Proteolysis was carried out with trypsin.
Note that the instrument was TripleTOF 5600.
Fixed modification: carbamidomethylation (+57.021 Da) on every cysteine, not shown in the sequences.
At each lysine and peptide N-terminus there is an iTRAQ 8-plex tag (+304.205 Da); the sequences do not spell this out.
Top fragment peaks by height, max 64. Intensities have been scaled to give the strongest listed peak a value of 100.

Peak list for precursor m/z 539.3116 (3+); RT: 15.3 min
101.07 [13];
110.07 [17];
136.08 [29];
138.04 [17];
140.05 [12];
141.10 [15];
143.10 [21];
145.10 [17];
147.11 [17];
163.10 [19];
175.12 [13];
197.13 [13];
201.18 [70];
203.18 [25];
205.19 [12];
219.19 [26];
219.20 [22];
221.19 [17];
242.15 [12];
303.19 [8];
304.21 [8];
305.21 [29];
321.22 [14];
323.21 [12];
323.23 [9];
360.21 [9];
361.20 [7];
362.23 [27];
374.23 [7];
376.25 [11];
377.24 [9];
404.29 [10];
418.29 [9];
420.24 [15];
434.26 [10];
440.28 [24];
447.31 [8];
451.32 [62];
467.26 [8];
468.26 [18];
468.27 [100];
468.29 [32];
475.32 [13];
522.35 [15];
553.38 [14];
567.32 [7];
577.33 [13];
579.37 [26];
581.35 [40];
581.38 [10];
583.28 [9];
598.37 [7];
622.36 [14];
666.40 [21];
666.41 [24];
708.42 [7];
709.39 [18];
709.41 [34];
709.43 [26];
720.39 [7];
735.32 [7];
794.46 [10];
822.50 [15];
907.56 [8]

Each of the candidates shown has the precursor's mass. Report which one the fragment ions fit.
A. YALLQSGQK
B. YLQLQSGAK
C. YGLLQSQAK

B (YLQLQSGAK). Match counts for b and y ions: 3 for A, 10 for B and 3 for C.

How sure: 99%
Annotation: 101.07 (imm Q), 136.08 (imm Y), 305.21 (tag ion), 440.28 (a_1), 451.32 (y_1), 468.27 (b_1), 522.35 (y_2), 553.38 (a_2), 579.37 (y_3), 581.35 (b_2), 666.41 (y_4), 709.41 (b_3), 794.46 (y_5), 822.50 (b_4), 907.56 (y_6)